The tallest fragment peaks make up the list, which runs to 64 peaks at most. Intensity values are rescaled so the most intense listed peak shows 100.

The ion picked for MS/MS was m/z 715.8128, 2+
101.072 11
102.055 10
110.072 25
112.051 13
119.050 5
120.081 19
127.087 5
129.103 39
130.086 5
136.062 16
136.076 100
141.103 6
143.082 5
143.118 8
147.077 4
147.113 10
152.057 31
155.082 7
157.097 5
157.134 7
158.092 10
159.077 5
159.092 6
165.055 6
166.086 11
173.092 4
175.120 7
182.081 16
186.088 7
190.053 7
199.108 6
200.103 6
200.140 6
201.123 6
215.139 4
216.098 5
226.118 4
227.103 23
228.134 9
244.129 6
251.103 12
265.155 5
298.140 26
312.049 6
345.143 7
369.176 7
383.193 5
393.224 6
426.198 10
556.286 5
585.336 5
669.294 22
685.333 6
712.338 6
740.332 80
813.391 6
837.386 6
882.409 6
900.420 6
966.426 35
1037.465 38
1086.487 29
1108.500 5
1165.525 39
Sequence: AIAHYEQSADYY [90%]
PTMs: none
Precursor error: -2.8 ppm
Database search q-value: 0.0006
Observed mass: 1429.611 Da
Termini: one end was not made by the enzyme
Order not shown by the fragments: A1-H4, A9-D10
Labelled peaks:
101.072 11 imm. Q
102.055 10 imm. E
110.072 25 imm. H
112.051 13 ?
119.050 5 ?
120.081 19 ?
127.087 5 ?
129.103 39 ?
130.086 5 ?
136.062 16 ?
136.076 100 imm. Y
141.103 6 ?
143.082 5 ?
143.118 8 ?
147.077 4 ?
147.113 10 ?
152.057 31 ?
155.082 7 ?
157.097 5 ?
157.134 7 a2
158.092 10 ?
159.077 5 ?
159.092 6 ?
165.055 6 ?
166.086 11 ?
173.092 4 ?
175.120 7 ?
182.081 16 y1
186.088 7 ?
190.053 7 ?
199.108 6 ?
200.103 6 ?
200.140 6 ?
201.123 6 ?
215.139 4 ?
216.098 5 ?
226.118 4 ?
227.103 23 ?
228.134 9 ?
244.129 6 ?
251.103 12 ?
265.155 5 ?
298.140 26 ?
312.049 6 ?
345.143 7 y2
369.176 7 ?
383.193 5 ?
393.224 6 b4
426.198 10 ?
556.286 5 b5
585.336 5 ?
669.294 22 ?
685.333 6 b6
712.338 6 ?
740.332 80 ?
813.391 6 b7
837.386 6 ?
882.409 6 b8-H2O
900.420 6 b8
966.426 35 ?
1037.465 38 ?
1086.487 29 b10
1108.500 5 ?
1165.525 39 ?

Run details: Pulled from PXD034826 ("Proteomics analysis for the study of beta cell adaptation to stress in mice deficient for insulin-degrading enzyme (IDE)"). The sample is from Mus musculus. Experimental condition: strain: NOD; material: pancreatic islets. Protease: trypsin. The instrument in this experiment was timsTOF. Processing: isotope clusters collapsed and converted to charge 1; other peaks left as measured.